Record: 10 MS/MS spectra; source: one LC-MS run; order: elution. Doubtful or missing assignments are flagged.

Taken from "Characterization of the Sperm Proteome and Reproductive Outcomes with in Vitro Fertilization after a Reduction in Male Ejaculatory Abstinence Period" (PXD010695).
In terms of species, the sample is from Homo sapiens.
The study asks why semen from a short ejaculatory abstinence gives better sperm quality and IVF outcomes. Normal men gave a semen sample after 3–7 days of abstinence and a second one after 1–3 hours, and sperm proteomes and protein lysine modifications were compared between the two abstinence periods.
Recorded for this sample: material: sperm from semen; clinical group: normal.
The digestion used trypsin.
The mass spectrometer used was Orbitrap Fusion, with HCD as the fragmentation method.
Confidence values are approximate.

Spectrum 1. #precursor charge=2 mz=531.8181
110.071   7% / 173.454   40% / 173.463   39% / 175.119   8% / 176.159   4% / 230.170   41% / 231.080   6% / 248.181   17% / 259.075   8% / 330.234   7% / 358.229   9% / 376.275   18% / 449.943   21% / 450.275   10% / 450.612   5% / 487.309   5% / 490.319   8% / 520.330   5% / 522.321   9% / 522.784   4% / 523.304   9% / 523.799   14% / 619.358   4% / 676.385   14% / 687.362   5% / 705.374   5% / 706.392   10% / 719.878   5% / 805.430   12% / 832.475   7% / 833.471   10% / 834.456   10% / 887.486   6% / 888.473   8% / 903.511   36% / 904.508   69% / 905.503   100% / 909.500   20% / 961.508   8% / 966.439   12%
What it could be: unidentified
Precursor neutral mass: 1061.622 Da

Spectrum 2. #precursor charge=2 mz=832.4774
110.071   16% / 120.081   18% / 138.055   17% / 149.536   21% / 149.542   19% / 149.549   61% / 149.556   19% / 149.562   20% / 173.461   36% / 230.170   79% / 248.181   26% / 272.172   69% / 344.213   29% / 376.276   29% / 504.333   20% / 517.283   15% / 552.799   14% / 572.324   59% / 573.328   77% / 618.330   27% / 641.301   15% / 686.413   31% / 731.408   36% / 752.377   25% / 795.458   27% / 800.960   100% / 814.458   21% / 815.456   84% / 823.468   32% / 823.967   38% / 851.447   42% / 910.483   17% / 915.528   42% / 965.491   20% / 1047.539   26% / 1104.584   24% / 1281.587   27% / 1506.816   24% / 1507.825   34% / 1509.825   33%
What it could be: no reliable match
Precursor neutral mass: 1662.940 Da

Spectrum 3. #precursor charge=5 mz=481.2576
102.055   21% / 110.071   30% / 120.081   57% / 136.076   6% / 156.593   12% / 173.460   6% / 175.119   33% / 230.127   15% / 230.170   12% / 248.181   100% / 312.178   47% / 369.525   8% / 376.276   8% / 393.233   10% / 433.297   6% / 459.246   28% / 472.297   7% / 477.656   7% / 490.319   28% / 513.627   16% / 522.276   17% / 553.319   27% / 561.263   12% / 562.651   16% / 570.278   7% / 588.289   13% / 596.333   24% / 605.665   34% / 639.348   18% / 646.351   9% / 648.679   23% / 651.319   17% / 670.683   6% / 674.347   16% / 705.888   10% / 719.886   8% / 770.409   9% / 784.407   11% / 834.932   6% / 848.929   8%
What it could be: unidentified
Precursor neutral mass: 2401.252 Da

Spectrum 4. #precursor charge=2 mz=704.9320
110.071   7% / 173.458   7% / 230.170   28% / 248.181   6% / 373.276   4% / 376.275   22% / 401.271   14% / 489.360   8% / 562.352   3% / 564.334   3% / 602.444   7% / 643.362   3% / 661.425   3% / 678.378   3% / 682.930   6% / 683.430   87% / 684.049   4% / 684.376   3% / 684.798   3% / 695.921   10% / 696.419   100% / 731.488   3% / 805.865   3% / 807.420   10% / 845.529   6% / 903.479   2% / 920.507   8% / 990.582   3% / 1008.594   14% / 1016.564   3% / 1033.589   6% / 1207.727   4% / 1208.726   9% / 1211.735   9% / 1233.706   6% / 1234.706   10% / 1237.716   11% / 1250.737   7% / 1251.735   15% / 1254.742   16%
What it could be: not identified
Precursor neutral mass: 1407.849 Da

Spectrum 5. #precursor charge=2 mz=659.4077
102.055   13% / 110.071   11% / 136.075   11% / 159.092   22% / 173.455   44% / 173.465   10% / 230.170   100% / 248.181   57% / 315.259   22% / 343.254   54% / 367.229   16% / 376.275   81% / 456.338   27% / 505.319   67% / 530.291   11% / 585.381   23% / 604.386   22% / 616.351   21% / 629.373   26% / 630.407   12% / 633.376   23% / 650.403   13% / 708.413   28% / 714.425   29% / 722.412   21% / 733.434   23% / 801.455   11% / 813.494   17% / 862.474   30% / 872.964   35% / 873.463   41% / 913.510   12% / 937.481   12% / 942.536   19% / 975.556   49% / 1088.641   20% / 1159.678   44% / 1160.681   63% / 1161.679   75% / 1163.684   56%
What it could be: {"[TMT6plex]-LLEEVEK[TMT6plex]": "highly likely, 95%"}
Precursor neutral mass: 1316.801 Da
Stretches of unproven order: none
Annotated peaks:
230.170 → cleaved tag
376.275 → y1
505.319 → y2
343.254 → b1
975.556 → y6
862.474 → y5
714.425 → b4
456.338 → b2
585.381 → b3
733.434 → y4
604.386 → y3
315.259 → a1
942.536 → b6
813.494 → b5
102.055 → imm(E)
650.403 → precursor-H2O^2

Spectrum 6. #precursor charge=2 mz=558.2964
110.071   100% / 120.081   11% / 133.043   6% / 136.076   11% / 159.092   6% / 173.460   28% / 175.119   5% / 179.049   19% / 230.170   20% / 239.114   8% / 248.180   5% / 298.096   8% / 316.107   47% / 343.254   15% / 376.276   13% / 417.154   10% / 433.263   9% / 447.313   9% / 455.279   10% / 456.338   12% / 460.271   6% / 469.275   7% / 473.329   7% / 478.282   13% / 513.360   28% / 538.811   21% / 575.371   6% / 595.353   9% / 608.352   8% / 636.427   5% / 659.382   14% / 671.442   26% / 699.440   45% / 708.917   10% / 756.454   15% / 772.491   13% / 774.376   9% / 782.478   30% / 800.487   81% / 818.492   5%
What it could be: no confident match
Precursor neutral mass: 1114.578 Da

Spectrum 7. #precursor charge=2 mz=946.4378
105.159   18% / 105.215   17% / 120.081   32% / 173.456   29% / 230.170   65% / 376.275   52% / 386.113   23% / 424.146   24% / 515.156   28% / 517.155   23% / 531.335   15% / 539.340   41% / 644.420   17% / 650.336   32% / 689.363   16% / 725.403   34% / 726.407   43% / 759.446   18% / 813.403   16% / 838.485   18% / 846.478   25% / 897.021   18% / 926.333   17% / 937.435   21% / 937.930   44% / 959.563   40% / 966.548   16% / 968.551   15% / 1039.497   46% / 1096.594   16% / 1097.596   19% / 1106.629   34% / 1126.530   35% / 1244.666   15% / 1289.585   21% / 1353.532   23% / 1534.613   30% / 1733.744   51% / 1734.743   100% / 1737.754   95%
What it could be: no peptide assigned
Precursor neutral mass: 1890.861 Da

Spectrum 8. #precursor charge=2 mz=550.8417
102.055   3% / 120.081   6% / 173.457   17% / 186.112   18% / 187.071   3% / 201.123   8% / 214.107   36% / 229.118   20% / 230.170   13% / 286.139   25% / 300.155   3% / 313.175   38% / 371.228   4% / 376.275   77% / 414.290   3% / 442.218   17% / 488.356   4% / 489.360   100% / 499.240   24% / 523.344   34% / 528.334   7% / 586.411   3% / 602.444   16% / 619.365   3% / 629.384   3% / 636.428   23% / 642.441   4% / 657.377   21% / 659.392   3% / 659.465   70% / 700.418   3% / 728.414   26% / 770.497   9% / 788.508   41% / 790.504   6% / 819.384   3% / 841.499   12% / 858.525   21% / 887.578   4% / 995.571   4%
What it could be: no confident match
Precursor neutral mass: 1099.669 Da

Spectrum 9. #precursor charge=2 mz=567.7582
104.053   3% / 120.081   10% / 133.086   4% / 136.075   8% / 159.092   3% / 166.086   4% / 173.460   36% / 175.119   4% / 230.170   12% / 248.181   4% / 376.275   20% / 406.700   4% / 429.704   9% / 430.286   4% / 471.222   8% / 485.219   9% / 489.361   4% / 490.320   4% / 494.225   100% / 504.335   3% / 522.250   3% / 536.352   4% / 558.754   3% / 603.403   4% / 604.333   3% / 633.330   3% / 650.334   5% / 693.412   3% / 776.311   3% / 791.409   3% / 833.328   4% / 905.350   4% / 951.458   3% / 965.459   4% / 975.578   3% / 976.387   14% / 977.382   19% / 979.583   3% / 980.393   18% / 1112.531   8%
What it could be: no peptide assigned
Precursor neutral mass: 1133.502 Da

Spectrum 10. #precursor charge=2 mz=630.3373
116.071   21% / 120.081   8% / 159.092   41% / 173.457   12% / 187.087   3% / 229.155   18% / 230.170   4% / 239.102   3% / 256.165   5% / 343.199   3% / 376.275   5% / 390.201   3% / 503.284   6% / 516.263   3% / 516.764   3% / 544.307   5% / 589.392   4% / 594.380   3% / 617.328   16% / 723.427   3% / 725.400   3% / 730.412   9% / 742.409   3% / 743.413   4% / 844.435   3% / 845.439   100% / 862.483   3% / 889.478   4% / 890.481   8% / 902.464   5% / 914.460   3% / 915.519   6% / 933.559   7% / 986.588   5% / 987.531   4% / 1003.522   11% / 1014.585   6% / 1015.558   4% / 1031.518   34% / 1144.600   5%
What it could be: unidentified
Precursor neutral mass: 1258.660 Da